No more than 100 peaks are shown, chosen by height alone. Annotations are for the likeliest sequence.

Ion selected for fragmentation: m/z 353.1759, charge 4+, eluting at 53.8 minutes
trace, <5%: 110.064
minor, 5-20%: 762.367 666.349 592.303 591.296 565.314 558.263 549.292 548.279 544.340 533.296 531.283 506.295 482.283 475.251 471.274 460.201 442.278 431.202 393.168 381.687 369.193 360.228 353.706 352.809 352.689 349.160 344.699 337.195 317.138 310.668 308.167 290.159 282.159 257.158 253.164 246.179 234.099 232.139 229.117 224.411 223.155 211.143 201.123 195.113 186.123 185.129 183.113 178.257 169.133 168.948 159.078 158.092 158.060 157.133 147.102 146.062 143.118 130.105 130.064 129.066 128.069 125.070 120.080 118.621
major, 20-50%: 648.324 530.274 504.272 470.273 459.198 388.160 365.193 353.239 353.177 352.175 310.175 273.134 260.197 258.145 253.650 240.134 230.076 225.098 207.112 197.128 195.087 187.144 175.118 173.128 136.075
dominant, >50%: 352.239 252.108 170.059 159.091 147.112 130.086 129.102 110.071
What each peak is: 110.071 (Imm-H); 129.102 (y1-H2O); 130.086 (y1-NH3); 130.105 (y1-H2O isotope); 147.112 (y1); 159.091 (Imm-W); 234.099 (b3-H2O); 252.108 (b3); 258.145 (y2-H2O); 337.195 (a4); 353.177 (precursor^4+); 365.193 (b4); 381.687 (b7^2+); 533.296 (y4); 648.324 (b6); 762.367 (b7)
Best match: GGHIPWNDEKEK - 99%
Mass error: +0.7 ppm | Explained intensity: 30% | Bond coverage: 6 of 11 | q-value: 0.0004 | Neutral mass: 1408.674 Da

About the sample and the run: Sample conditions: organism: Saccharomyces cerevisiae. Digested with trypsin. MS/MS fragmentation: HCD.